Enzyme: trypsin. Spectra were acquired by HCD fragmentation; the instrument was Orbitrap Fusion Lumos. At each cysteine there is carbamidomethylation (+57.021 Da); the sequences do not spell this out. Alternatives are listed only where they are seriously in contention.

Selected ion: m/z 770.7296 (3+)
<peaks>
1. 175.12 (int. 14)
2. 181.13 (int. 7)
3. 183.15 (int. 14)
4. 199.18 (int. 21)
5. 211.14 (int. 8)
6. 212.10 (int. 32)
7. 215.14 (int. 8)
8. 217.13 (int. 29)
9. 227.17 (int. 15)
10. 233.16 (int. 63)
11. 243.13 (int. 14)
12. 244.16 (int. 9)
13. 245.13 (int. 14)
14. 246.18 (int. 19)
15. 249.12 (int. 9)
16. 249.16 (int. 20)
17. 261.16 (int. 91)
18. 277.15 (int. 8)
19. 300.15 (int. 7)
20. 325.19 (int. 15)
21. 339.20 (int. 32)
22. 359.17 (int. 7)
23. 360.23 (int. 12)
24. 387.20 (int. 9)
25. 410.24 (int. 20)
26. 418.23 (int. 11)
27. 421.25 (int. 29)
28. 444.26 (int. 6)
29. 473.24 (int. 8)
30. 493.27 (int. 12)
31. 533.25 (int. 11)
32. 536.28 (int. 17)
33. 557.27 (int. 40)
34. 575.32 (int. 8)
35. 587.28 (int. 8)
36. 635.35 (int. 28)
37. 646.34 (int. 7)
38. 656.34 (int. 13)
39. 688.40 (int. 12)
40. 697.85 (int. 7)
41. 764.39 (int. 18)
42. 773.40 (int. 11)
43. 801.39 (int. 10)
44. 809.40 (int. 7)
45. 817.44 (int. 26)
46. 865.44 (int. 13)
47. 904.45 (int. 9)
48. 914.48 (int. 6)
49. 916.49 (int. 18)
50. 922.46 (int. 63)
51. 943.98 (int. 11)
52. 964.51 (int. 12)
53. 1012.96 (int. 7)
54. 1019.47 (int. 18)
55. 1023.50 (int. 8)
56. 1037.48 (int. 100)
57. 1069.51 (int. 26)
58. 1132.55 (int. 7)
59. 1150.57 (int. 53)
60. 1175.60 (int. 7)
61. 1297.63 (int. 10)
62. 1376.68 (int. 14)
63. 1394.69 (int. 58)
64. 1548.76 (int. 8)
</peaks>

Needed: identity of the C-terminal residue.
Arginine, symbol R.

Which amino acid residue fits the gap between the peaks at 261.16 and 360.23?
It works out to 99.07, which fits valine (V) (residue mass 99.07).

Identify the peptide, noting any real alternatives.
- LFVPLQAM(ox)PFIDGTEVDFVR (0.99)

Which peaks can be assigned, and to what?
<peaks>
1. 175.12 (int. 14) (y1)
2. 181.13 (int. 7) (?)
3. 183.15 (int. 14) (PL-CO internal)
4. 199.18 (int. 21) (?)
5. 211.14 (int. 8) (PL internal)
6. 212.10 (int. 32) (?)
7. 215.14 (int. 8) (?)
8. 217.13 (int. 29) (PF-CO internal)
9. 227.17 (int. 15) (?)
10. 233.16 (int. 63) (a2)
11. 243.13 (int. 14) (?)
12. 244.16 (int. 9) (?)
13. 245.13 (int. 14) (PF internal)
14. 246.18 (int. 19) (?)
15. 249.12 (int. 9) (?)
16. 249.16 (int. 20) (?)
17. 261.16 (int. 91) (b2)
18. 277.15 (int. 8) (?)
19. 300.15 (int. 7) (?)
20. 325.19 (int. 15) (?)
21. 339.20 (int. 32) (PLQ internal)
22. 359.17 (int. 7) (?)
23. 360.23 (int. 12) (b3)
24. 387.20 (int. 9) (?)
25. 410.24 (int. 20) (PLQA internal)
26. 418.23 (int. 11) (?)
27. 421.25 (int. 29) (y3)
28. 444.26 (int. 6) (?)
29. 473.24 (int. 8) (PFID internal)
30. 493.27 (int. 12) (?)
31. 533.25 (int. 11) (?)
32. 536.28 (int. 17) (y4)
33. 557.27 (int. 40) (PLQAM(ox) internal)
34. 575.32 (int. 8) (?)
35. 587.28 (int. 8) (?)
36. 635.35 (int. 28) (y5)
37. 646.34 (int. 7) (?)
38. 656.34 (int. 13) (?)
39. 688.40 (int. 12) (?)
40. 697.85 (int. 7) (y12²⁺)
41. 764.39 (int. 18) (y6)
42. 773.40 (int. 11) (?)
43. 801.39 (int. 10) (?)
44. 809.40 (int. 7) (?)
45. 817.44 (int. 26) (?)
46. 865.44 (int. 13) (y7)
47. 904.45 (int. 9) (y8-H2O)
48. 914.48 (int. 6) (?)
49. 916.49 (int. 18) (b8)
50. 922.46 (int. 63) (y8)
51. 943.98 (int. 11) (?)
52. 964.51 (int. 12) (?)
53. 1012.96 (int. 7) (?)
54. 1019.47 (int. 18) (y9-H2O)
55. 1023.50 (int. 8) (?)
56. 1037.48 (int. 100) (y9)
57. 1069.51 (int. 26) (?)
58. 1132.55 (int. 7) (y10-H2O)
59. 1150.57 (int. 53) (y10)
60. 1175.60 (int. 7) (?)
61. 1297.63 (int. 10) (y11)
62. 1376.68 (int. 14) (y12-H2O)
63. 1394.69 (int. 58) (y12)
64. 1548.76 (int. 8) (y14-CH4SO)
</peaks>

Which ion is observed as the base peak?
The peak at m/z 1037.48 is assigned to y9, which represents the last 9 residues (DGTEVDFVR), charge 1+.

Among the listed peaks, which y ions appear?
y1, y3, y4, y5, y6, y7, y8, y9, y10, y11 and y12.